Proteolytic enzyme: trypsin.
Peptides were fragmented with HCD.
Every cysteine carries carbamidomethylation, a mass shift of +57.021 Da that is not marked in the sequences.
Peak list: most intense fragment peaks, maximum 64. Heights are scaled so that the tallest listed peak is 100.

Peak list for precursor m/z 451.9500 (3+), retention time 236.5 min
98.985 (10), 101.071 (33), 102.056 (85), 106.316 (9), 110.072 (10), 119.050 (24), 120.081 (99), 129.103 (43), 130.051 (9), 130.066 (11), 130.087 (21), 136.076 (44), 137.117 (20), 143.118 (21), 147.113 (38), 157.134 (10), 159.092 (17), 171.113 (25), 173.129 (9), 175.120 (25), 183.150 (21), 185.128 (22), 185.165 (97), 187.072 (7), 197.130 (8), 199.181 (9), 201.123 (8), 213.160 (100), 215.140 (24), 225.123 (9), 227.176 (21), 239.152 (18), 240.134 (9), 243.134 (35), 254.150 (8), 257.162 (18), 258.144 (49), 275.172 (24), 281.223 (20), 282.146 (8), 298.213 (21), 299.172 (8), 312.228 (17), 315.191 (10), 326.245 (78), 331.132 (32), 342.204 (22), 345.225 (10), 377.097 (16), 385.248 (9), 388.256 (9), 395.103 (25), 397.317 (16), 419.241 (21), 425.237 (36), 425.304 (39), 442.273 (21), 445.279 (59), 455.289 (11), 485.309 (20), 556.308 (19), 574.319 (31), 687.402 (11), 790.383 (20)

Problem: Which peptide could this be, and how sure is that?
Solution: VLLVLELQ[Deamidated]GLQK, firm

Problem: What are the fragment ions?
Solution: 101.071 -> Q immonium, 102.056 -> E immonium, 129.103 -> y1-H2O, 130.087 -> y1-NH3, 147.113 -> y1, 185.165 -> a2, 213.160 -> b2, 257.162 -> y2-H2O, 258.144 -> y2-NH3, 275.172 -> y2, 299.172 -> GLQ internal, 326.245 -> b3, 342.204 -> VLE internal, 388.256 -> y3, 445.279 -> y4, 455.289 -> LVLE internal, 574.319 -> y5, 687.402 -> y6

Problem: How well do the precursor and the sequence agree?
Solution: theoretical_mz=451.9499; error=+0.2 ppm.

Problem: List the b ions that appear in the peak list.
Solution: b2 and b3.

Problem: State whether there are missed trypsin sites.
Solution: No missed cleavages.